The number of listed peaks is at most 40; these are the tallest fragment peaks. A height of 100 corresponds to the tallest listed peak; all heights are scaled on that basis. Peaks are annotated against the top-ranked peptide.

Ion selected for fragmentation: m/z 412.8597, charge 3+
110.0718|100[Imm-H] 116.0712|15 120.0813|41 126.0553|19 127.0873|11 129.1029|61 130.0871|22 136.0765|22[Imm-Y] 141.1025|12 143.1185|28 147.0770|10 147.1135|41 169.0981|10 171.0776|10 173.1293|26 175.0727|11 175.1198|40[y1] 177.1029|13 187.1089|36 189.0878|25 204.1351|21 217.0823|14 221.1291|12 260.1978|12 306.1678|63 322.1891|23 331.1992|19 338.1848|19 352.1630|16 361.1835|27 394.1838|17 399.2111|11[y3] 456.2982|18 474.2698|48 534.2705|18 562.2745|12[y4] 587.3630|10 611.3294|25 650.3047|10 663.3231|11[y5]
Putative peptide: GSSLNDTYHSR
Confidence: high
Modifications: none | Chemical formula: C50H77N17O20 | Mass error: +3.4 ppm | Matched intensity: 20% | Cleavages seen: 4 of 10 | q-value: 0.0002 | From protein: E3 ubiquitin-protein ligase MARCHF7 (MARCHF7, Q9H992) | Organism: Homo sapiens | Neutral mass: 1235.557 Da

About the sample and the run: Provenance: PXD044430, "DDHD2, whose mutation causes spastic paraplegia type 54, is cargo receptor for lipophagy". Material from Homo sapiens was analysed. Sample details: strain: 293T; material: cell lysate; genotype: FLAG-DDHD2 overexpression; treatment: oleic acid; extract: anti-FLAG immunoprecipitation. Digest: trypsin. Mass spectrometer Orbitrap Fusion Lumos, fragmentation HCD.